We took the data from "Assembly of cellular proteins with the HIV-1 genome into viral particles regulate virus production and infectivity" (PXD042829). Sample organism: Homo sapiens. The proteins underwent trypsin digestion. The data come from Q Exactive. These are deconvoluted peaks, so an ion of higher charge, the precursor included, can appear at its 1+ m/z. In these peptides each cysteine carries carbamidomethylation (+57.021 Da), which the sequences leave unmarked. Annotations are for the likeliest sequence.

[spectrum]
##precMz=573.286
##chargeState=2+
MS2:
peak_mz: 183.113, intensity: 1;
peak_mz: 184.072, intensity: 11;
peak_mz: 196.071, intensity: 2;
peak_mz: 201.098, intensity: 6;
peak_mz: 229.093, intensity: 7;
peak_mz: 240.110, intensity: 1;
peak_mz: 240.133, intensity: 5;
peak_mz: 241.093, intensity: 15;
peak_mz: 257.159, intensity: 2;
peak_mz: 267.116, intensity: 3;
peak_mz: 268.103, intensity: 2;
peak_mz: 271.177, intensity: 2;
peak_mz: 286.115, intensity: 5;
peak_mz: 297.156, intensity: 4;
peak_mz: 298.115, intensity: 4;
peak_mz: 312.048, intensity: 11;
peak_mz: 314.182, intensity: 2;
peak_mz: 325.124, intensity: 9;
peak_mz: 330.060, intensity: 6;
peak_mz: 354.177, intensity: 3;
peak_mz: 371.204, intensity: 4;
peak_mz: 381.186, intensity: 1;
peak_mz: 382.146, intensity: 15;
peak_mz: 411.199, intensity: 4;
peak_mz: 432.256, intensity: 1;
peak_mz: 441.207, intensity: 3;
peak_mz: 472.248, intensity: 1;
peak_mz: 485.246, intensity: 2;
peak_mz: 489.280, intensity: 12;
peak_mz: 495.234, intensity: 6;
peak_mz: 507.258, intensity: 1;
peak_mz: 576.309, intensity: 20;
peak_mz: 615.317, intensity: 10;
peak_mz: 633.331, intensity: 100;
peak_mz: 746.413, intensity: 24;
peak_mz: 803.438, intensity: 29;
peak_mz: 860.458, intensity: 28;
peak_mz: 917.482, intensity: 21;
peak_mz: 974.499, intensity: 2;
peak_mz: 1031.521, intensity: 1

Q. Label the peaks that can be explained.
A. 633.331 [y5], 746.413 [y6], 860.458 [y7], 974.499 [y8], 615.317 [y5-H2O], 201.098 [internal-NN-CO], 229.093 [internal-NN]

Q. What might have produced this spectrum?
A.
1) (ac)-ENNLKTCPK	85%

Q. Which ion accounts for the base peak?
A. The identity of the m/z 633.331 peak is y5: the last 5 residues (KTCPK), charge 1+.

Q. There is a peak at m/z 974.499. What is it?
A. The signal at m/z 974.499 corresponds to y8, namely the last 8 residues (NNLKTCPK), charge 1+.